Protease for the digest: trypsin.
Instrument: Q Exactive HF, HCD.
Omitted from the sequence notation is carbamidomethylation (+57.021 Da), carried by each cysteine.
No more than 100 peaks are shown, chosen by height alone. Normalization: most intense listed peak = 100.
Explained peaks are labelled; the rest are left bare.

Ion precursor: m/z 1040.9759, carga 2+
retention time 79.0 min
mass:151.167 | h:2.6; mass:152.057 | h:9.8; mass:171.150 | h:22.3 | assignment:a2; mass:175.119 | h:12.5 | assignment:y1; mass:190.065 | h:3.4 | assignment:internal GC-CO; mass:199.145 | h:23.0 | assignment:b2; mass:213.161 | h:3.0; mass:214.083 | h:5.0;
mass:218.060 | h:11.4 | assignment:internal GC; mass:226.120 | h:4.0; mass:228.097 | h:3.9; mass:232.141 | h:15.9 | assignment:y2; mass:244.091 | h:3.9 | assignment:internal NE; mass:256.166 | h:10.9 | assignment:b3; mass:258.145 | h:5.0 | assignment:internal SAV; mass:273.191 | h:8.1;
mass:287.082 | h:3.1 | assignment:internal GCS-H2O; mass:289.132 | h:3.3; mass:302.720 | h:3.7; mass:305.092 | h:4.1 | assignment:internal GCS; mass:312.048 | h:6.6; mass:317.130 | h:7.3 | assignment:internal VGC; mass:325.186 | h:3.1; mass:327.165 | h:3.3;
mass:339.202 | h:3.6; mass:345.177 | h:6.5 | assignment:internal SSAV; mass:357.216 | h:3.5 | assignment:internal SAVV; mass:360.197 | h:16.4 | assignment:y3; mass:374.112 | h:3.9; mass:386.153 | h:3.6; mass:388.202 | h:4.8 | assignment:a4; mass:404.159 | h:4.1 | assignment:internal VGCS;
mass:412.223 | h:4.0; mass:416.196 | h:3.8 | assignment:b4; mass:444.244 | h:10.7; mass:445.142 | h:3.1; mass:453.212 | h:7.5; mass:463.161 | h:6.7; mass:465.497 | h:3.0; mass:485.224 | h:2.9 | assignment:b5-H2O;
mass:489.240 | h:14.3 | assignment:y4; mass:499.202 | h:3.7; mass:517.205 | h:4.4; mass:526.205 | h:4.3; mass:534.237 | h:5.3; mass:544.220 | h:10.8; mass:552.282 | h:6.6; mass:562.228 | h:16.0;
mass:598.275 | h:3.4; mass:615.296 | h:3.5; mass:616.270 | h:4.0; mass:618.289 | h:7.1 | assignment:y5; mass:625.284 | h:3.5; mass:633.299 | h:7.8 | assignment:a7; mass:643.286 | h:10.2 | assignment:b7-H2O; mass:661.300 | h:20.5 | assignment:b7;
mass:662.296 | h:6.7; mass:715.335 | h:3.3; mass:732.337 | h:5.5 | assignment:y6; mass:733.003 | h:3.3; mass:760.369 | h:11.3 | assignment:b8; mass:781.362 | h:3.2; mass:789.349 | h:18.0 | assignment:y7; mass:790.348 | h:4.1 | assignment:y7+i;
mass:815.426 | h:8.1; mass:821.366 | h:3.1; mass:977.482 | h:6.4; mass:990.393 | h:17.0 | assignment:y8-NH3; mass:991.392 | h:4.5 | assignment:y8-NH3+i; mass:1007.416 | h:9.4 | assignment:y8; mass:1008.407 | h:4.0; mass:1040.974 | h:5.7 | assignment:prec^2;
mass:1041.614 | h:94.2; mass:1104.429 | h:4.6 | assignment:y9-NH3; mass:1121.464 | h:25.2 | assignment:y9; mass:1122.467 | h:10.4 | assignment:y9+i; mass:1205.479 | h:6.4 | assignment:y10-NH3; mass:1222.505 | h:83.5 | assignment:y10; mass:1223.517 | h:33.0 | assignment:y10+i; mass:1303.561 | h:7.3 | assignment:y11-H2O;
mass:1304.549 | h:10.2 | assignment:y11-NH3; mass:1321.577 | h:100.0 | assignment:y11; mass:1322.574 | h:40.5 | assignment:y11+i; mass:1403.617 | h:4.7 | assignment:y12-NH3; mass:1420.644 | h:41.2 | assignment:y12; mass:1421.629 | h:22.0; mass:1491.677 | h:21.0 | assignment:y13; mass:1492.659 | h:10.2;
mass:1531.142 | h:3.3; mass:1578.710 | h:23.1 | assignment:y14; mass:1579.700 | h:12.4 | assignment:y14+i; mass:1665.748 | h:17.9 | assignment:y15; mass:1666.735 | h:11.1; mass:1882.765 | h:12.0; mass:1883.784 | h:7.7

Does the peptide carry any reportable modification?
Yes, it has dioxidation on W12.

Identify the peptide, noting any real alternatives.
VVGCSSAVVTNW(+31.99)GNEEQGR
Certainty: 90%

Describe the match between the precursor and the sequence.
The error is +4.5 ppm relative to the theoretical m/z of 1040.9713.